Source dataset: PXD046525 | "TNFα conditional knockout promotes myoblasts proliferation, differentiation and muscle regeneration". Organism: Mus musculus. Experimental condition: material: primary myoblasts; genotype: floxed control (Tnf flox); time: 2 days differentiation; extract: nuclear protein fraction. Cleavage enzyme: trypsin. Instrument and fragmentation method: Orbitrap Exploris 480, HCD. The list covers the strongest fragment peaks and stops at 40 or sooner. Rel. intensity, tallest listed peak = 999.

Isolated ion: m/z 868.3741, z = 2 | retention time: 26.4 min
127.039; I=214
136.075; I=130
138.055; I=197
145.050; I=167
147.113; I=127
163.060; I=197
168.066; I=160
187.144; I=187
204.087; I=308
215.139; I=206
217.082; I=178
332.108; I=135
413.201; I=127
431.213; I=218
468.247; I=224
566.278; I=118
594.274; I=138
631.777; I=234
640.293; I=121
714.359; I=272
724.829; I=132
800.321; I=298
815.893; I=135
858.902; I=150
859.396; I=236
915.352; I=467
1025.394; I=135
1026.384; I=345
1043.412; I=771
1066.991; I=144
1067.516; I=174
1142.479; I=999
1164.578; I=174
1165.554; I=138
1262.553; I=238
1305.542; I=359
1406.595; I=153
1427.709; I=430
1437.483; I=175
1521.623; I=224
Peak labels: y1 +K (147.113); y4 +GTY (468.247); y6 +GD (640.293); y7 +C[+57.0215] (800.321); y8 +D (915.352); y9 +Q (1043.412); y10 +V (1142.479); y11 +Y (1305.542); y12 +T (1406.595); y13 +D (1521.623); b2 +LT (215.139); b4 +DT (431.213); b5 +Y (594.274); y9-H2O (1025.394); y9-NH3 (1026.384); b4-H2O (413.201); a2 (187.144); a5 (566.278); int. TD (217.082); Y immonium (136.075)
Call: LTDTYVQDC[+57.0215]GDGTYK
Reliability: high, 90%
Formula: C73H110N18O29S; Matched intensity: 58%; Bonds covered: 10 of 14; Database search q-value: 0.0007; Source protein: Filamin-A (Flna, Q8BTM8); Protein positions: 1304-1318; Taxon: Mus musculus; Observed mass: 1734.734 Da